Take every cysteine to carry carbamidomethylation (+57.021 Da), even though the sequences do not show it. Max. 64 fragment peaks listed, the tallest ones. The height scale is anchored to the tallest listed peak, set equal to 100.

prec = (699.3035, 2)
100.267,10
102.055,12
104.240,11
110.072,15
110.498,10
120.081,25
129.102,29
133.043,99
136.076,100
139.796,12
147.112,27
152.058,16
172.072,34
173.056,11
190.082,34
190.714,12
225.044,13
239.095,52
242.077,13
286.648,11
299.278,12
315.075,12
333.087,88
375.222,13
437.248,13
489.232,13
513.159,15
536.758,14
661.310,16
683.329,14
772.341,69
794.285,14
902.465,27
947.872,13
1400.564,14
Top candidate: DGCYLQGNDDLK (99%)
Modified residues: only the fixed ones
Calculated mass: 1396.5929 Da
Precursor mass error: -0.3 ppm
Matched intensity: 59%
Backbone bonds with an ion: 6 of 11
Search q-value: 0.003
Order taken from the database: D1-G2, L5-Q6, G7-D9, D10-L11
Marked peaks:
100.267,10 "n/a"
102.055,12 "n/a"
104.240,11 "n/a"
110.072,15 "n/a"
110.498,10 "n/a"
120.081,25 "n/a"
129.102,29 "y1-H2O"
133.043,99 "immonium C(cam)"
136.076,100 "immonium Y"
139.796,12 "n/a"
147.112,27 "y1"
152.058,16 "n/a"
172.072,34 "int. GN"
173.056,11 "b2"
190.082,34 "n/a"
190.714,12 "n/a"
225.044,13 "n/a"
239.095,52 "n/a"
242.077,13 "n/a"
286.648,11 "n/a"
299.278,12 "n/a"
315.075,12 "b3-H2O"
333.087,88 "b3"
375.222,13 "y3"
437.248,13 "n/a"
489.232,13 "n/a"
513.159,15 "n/a"
536.758,14 "n/a"
661.310,16 "y6"
683.329,14 "n/a"
772.341,69 "y7-NH3"
794.285,14 "n/a"
902.465,27 "y8"
947.872,13 "n/a"
1400.564,14 "n/a"

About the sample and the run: Protease: trypsin.